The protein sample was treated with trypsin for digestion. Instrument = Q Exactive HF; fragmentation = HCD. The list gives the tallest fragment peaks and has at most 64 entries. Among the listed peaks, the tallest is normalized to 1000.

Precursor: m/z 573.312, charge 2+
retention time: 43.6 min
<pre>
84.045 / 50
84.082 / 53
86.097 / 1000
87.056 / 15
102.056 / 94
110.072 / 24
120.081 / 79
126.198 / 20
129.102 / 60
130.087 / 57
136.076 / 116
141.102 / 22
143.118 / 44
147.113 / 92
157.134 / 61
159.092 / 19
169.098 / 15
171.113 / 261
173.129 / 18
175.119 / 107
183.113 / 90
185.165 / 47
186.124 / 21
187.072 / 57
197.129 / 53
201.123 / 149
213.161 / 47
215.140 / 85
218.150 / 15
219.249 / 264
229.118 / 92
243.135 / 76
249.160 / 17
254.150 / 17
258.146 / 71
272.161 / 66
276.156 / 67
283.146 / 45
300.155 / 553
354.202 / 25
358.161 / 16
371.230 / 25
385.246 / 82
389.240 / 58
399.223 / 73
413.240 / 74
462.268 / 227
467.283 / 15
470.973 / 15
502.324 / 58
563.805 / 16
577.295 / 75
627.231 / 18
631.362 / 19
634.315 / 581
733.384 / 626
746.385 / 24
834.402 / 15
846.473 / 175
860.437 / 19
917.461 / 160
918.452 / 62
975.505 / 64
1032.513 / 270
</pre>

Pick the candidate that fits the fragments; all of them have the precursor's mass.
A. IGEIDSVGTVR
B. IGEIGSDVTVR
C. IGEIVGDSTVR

Best fit: C
Totals of matched b and y ions: 8 for A, 8 for B and 10 for C.

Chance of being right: 0.99
Peak annotations: 175.119 y1 +R, 462.268 y4 +STV, 577.295 y5 +D, 634.315 y6 +G, 733.384 y7 +V, 846.473 y8 +I, 975.505 y9 +E, 171.113 b2 +IG, 300.155 b3 +E, 413.240 b4 +I, 143.118 a2, 272.161 a3, 385.246 a4, 173.129 internal-TV-CO, 183.113 internal-TV-H2O, 185.165 internal-IV-CO, 187.072 internal-GE, 201.123 internal-TV, 213.161 internal-IV, 215.140 internal-EI-CO, 243.135 internal-EI, 399.223 internal-GEIV, 84.045 Imm-E-H2O, 86.097 Imm-L/I, 102.056 Imm-E
Likely also present: LDGNDELLEK, charge 2, m/z 573.29; its peaks: 147.113 y1, 229.118 b2, 276.156 y2, 389.240 y3, 502.324 y4, 631.362 y5, 860.437 y7, 917.461 y8